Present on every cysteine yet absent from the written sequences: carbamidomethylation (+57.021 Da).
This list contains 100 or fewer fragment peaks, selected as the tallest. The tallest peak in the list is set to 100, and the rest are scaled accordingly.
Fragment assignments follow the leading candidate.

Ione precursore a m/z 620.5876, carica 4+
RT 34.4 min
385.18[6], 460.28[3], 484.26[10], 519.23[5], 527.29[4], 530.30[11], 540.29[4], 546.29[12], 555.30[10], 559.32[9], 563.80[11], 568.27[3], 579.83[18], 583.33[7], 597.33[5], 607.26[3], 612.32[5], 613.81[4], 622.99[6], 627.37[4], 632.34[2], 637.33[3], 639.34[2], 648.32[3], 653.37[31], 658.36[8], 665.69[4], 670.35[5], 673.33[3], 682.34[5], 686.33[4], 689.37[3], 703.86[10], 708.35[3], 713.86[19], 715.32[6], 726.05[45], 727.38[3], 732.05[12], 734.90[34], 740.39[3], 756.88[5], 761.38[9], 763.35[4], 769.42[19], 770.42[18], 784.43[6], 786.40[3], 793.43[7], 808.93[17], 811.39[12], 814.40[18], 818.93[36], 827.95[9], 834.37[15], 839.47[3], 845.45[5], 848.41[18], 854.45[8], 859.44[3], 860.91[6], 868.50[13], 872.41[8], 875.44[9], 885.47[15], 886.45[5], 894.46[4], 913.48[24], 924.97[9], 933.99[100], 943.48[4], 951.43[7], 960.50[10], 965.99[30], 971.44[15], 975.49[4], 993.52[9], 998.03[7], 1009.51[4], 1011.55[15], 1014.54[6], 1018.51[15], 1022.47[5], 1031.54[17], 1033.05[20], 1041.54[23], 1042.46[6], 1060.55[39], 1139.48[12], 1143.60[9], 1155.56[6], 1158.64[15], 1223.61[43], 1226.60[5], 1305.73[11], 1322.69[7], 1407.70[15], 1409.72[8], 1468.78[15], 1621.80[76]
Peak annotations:
y4+	460.28
y10++	530.30
y11++	579.83
y17+++	622.99
y12++	653.37
y18+++	665.69
y19+++	689.37
y20+++	732.05
y13++	734.90
y14++	784.43
y22+++	793.43
y15-H2O++	818.93
y15++	827.95
y16++	885.47
b9-H2O+	894.46
y17-H2O++	924.97
y17++	933.99
y9-NH3+	943.48
y9+	960.50
b10-H2O+	993.52
y18++	998.03
b10+	1011.55
y11+	1158.64
y12+	1305.73
y13+	1468.78
ID: TAIQAKPDSVYFVVSRGAEVDVK (99%)
Modified residues: none | Calculated mass: 2478.3118 Da | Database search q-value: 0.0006 | Neutral mass: 2478.321 Da | Residues the ladder does not order: A2-I3, S15-E19, V20-K23

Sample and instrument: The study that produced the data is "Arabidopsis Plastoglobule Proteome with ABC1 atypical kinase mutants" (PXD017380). The sample comes from Arabidopsis thaliana. Recorded for this sample: strain: Col-0; time: 2.5 weeks growth; medium: soil, 16 hour photoperiod. The protease used was trypsin. The mass spectrometer was Q Exactive.